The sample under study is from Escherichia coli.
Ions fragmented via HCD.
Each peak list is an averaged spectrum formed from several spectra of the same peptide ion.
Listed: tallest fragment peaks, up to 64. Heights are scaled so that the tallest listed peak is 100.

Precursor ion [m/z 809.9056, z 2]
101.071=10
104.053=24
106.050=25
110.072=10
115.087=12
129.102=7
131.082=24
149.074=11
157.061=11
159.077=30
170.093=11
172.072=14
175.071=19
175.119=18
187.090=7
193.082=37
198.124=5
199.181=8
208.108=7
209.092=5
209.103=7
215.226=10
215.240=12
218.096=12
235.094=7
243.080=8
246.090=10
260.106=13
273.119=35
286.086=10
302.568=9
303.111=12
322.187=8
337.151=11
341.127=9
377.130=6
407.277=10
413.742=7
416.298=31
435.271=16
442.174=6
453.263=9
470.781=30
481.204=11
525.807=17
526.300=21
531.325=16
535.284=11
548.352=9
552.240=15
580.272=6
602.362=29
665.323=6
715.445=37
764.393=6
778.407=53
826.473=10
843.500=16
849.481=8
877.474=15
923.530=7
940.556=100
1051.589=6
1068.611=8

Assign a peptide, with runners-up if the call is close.
1) TGNMM[+15.9949]QPQLADKIR (good)
2) TGNM[+15.9949]MQPQLADKIR (speculative)

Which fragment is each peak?
101.071: immonium Q; 104.053: immonium M; 131.082: a2; 159.077: b2; 172.072: internal GN; 175.119: y1; 218.096: internal NM-CO; 246.090: internal NM; 273.119: b3; 303.111: internal GNM; 413.742: y7-NH3++; 416.298: y3; 470.781: y8++; 525.807: y9-H2O++; 526.300: y9-NH3++; 531.325: y4; 602.362: y5; 715.445: y6; 826.473: y7-NH3; 843.500: y7; 923.530: y8-NH3; 940.556: y8; 1051.589: y9-NH3; 1068.611: y9

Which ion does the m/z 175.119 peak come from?
m/z 175.119, ion y1, the last residue (R), charge 1+.

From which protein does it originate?
Valine--tRNA ligase (valS, P07118), residues 582 to 595.

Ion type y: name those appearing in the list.
y1, y3, y4, y5, y6, y7, y8 and y9.